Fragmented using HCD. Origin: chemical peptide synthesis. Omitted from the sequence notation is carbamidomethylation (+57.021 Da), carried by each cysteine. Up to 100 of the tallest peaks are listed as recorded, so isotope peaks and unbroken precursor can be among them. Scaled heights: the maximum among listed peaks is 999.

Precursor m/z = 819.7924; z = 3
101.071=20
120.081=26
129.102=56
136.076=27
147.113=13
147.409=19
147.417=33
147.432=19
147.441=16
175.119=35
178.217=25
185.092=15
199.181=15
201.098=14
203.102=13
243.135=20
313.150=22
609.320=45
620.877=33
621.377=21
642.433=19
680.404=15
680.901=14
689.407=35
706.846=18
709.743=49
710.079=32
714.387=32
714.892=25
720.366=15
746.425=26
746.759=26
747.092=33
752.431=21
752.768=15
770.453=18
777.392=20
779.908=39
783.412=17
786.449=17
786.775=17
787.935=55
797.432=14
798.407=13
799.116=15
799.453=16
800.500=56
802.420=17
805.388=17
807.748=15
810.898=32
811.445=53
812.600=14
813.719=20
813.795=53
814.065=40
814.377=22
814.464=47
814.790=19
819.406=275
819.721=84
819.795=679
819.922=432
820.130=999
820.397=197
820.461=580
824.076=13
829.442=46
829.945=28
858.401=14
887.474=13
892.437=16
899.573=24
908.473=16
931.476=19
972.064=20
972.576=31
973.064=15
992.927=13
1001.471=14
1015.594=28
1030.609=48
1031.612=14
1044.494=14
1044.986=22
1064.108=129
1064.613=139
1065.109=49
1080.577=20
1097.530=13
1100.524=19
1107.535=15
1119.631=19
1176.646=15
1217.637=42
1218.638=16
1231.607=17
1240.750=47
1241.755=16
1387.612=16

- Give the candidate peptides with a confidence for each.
  1. TTQPSPKKPDHPLMVSALLQLR: firm

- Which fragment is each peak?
  175.119 -> y1, 642.433 -> y5, 800.500 -> y7, 899.573 -> y8, 1030.609 -> y9, 1240.750 -> y11, 620.877 -> y11²⁺, 689.407 -> y12²⁺, 972.064 -> y17²⁺, 1015.594 -> y18²⁺, 1064.108 -> y19²⁺, 709.743 -> y19³⁺, 752.431 -> y20³⁺, 203.102 -> b2, 1080.577 -> b10, 1217.637 -> b11, 609.320 -> b11²⁺, 714.387 -> b13²⁺, 779.908 -> b14²⁺, 829.442 -> b15²⁺, 908.473 -> b17²⁺, 680.404 -> y12-H2O²⁺, 786.449 -> y14-H2O²⁺, 1119.631 -> y20-NH3²⁺, 185.092 -> b2-H2O, 313.150 -> b3-H2O, 813.795 -> p-H2O³⁺, 819.795 -> p³⁺, 101.071 -> Imm-Q, 621.377 -> y11²⁺ M+1, 680.901 -> y12-H2O²⁺ M+1, 710.079 -> y19³⁺ M+1, 714.892 -> b13²⁺ M+1, 752.768 -> y20³⁺ M+1, 820.130 -> p³⁺ M+1, 820.461 -> p³⁺ M+2, 829.945 -> b15²⁺ M+1, 1031.612 -> y9 M+1, 1064.613 -> y19²⁺ M+1, 1065.109 -> y19²⁺ M+2, 1218.638 -> b11 M+1, 1241.755 -> y11 M+1